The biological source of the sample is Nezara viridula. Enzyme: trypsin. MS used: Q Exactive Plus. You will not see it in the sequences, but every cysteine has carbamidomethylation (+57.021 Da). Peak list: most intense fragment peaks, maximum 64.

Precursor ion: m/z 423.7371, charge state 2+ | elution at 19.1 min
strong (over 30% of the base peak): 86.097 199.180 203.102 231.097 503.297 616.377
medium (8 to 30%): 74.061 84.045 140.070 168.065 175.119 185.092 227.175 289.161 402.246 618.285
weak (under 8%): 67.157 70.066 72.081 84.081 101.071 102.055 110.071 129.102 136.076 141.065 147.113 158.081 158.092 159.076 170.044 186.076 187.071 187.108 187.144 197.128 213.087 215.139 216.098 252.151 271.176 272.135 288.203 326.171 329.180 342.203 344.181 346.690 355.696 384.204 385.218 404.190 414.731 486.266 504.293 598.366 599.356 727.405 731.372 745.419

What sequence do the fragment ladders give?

The precursor m/z of 423.7371 at charge 2+ translates to a neutral mass of 845.460 Da.

y series from the C-terminal end, starting value H2O + H+ (19.018):
y1 175.119: +156.101 = R
y2 288.203: +113.084 = L/I
y3 402.246: +114.043 = N
y4 503.297: +101.051 = T
y5 616.377: +113.080 = L/I
y6 745.419: +129.042 = E
From the final y ion to the full peptide (MH+): 101.05 = T

In the b series, reading runs from the N-terminus and begins at a proton (1.007):
b2 231.097: +230.090 = a gap (could be E + T, or M + V, in either order)
b3 344.181: +113.084 = L/I

The matching sequence is TELTNLR, which has a calculated mass of 845.461 Da. Note that the steps do not separate L from I.

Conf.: 99%
Fragment annotation:
mz,ion
86.10,imm. L/I
203.10,a2
616.38,y5
231.10,b2
503.30,y4
74.06,a1
175.12,y1
84.05,imm. E-H2O
402.25,y3
745.42,y6
102.06,imm. E
288.20,y2
213.09,b2-H2O
215.14,internal LT
598.37,y5-H2O
197.13,internal LT-H2O
329.18,internal LTN
599.36,y5-NH3
326.17,b3-H2O
385.22,y3-NH3
486.27,y4-NH3
414.73,parent-H2O 2+
727.41,y6-H2O
344.18,b3
271.18,y2-NH3
158.09,y1-NH3
216.10,internal TN
252.15,y4 2+
187.14,internal LT-CO